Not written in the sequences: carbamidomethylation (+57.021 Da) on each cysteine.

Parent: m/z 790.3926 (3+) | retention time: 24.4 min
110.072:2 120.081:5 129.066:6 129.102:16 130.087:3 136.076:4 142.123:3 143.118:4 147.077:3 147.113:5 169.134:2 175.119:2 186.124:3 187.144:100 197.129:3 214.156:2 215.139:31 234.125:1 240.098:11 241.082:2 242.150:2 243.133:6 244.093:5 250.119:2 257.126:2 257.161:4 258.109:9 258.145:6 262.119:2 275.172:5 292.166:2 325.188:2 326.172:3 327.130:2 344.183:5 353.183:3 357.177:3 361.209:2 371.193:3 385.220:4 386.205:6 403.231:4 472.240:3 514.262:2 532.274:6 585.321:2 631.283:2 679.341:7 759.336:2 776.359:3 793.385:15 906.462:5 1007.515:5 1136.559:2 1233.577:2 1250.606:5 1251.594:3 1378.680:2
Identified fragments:
187.144: a2
215.139: b2
129.102: y1-H2O
793.385: y6
240.098: internal EQ-H2O
258.109: internal EQ
679.341: y5
386.205: y3-NH3
532.274: y4
243.133: internal LE
258.145: y2-NH3
1250.606: y10
244.093: internal EN
1007.515: y8
275.172: y2
344.183: b3
906.462: y7
120.081: imm. F
147.113: y1
136.076: imm. Y
403.231: y3
385.220: y3-H2O
257.161: y2-H2O
353.183: internal LEQ-H2O
776.359: y6-NH3
371.193: internal LEQ
357.177: internal LEN
197.129: b2-H2O
472.240: b4
130.087: y1-NH3
326.172: b3-H2O
292.166: internal YK
257.126: internal QQ
1233.577: y10-NH3
262.119: internal NF
514.262: y4-H2O
1136.559: y9
585.321: b5
214.156: internal QL-CO
242.150: internal QL
234.125: internal NF-CO
Sequence: TLEQLENYKNETINFEQQK
Confidence in the match: confident
Other contenders: n/a
Modifications: none; Calculated monoisotopic mass: 2368.1547 Da; Error: +0.5 ppm; Matched intensity: 88%; Backbone bonds with an ion: 14 of 18; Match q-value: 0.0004

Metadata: The peptides result from digestion with trypsin. The measurements were made on Q Exactive.